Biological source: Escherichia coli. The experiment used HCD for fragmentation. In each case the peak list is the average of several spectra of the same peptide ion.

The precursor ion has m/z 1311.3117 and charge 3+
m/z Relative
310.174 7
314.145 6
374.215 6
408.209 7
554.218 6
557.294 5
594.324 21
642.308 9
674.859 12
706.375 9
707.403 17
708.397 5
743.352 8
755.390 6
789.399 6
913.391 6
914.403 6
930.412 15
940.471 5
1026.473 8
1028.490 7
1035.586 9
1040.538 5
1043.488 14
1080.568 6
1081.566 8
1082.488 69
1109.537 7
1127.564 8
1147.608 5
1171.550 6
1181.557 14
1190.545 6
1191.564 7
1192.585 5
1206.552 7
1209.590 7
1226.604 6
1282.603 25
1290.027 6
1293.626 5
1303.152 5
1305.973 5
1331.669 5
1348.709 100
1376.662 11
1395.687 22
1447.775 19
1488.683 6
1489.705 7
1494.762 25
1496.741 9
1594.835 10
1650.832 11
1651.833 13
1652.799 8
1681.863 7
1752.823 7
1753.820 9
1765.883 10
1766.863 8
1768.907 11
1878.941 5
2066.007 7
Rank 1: NQAAAM[+15.9949]GGNVIYGISSPSQGMLSSFVPTDSQIIGQVYK, probability 90%
PTMs: oxidation on M6; Calculated mass: 3930.9132 Da; Intensity explained: 45%; Cleavages seen: 14 of 37; Protein: Uncharacterized protein YjeI (yjeI, P0AF70); Protein positions: 77-114
Annotated peaks:
- 310.174: y2
- 314.145: b3
- 594.324: y5
- 642.308: int(PTDSQI)
- 674.859: y12^2
- 707.403: y6
- 708.397: y6 13C
- 789.399: y14-NH3^2
- 913.391: b10-NH3
- 914.403: b10-NH3 13C
- 930.412: b10
- 1026.473: b11-NH3
- 1035.586: y9
- 1043.488: b11
- 1206.552: b12
- 1226.604: y23-NH3^2
- 1331.669: y12-NH3
- 1348.709: y12
- 1376.662: b14
- 1447.775: y13
- 1594.835: y14
- 1681.863: y15
- 1765.883: y34-NH3^2
- 1768.907: y16